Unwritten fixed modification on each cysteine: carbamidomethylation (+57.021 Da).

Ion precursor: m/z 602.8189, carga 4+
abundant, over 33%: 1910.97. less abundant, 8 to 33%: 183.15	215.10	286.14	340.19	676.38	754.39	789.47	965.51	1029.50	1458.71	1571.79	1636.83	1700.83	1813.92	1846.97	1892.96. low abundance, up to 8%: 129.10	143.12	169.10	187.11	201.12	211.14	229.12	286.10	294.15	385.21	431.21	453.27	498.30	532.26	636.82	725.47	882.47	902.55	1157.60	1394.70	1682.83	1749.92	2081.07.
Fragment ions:
1910.97 → y16+
1029.50 → y9+
1846.97 → y16-CH4SO+
1700.83 → y14+
1458.71 → y12+
1571.79 → y13+
1813.92 → y15+
965.51 → y9-CH4SO+
286.14 → int(DLG)
340.19 → int(PLE)
183.15 → int(IP-CO)
1636.83 → y14-CH4SO+
215.10 → b2+
1892.96 → y16-H2O+
453.27 → int(IPLE)
211.14 → int(IP)
1157.60 → y10+
187.11 → a2+
385.21 → b4+
1682.83 → y14-H2O+
1749.92 → y15-CH4SO+
1394.70 → y12-CH4SO+
882.47 → b16++
229.12 → int(DL)
532.26 → y4+
294.15 → y2+
129.10 → y1-H2O+
201.12 → int(DL-CO)
2081.07 → y18+
498.30 → b5+
431.21 → y3+
636.82 → y11++
Peptide call: VDLGIPLELWDKPSAEITHM(ox)K - 0.99
Modifications: oxidation on M20; Chemical formula: C109H174N26O33S; Matched intensity: 88%; Bond coverage: 15 of 20; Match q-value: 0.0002; Measured neutral mass: 2407.246 Da

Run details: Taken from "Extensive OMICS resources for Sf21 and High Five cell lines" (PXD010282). The study covers Spodoptera frugiperda and Trichoplusia ni. The sample: strain: High Five; material: cells; extract: tryptic peptides, high pH reversed-phase prefractionated; method: MaxQuant Andromeda peak list, HCD FTMS. The peptides result from digestion with trypsin. The peak lists were processed by MaxQuant, which moves fragments of known charge to their 1+ m/z.